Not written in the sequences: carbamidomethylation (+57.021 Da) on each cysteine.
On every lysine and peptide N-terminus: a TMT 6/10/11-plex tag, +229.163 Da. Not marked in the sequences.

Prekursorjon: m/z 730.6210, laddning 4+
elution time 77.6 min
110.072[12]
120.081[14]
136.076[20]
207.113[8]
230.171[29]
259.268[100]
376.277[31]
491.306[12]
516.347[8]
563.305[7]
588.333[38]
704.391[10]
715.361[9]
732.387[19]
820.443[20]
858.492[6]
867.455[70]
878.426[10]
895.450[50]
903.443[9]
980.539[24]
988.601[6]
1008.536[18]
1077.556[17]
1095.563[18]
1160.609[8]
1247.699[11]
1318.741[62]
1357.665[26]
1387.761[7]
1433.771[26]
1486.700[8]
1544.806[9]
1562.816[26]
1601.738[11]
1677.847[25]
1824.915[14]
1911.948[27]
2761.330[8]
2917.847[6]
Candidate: RSDGSYISFDEN(deam)ACVIIRDDK
Probability correct: 0.99
PTMs: deamidation on N12
Chemical formula: C119[13C]8H201N31[15N]2O43S
Precursor mass error: +2.2 ppm
Matched intensity: 77%
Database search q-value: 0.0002
What each peak is: 120.08 Imm-F, 136.08 Imm-Y, 230.17 intact tag, 376.28 y1, 491.31 y2, 588.33 b3, 704.39 a5, 715.36 b5-NH3, 732.39 b5, 858.49 y5-NH3, 867.46 a6, 878.43 b6-NH3, 895.45 b6, 980.54 a7, 988.60 y6, 1008.54 b7, 1077.56 b8-H2O, 1095.56 b8, 1247.70 y8, 1318.74 y9, 1357.67 b10, 1433.77 y10, 1486.70 b11, 1544.81 y11-H2O, 1562.82 y11, 1601.74 b12, 1677.85 y12, 1824.92 y13, 1911.95 y14

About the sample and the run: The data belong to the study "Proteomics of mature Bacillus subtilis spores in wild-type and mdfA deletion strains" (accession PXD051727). The biological source of the sample is Bacillus subtilis PY79. Proteins were subjected to digestion with trypsin. The instrument in this experiment was Orbitrap Fusion.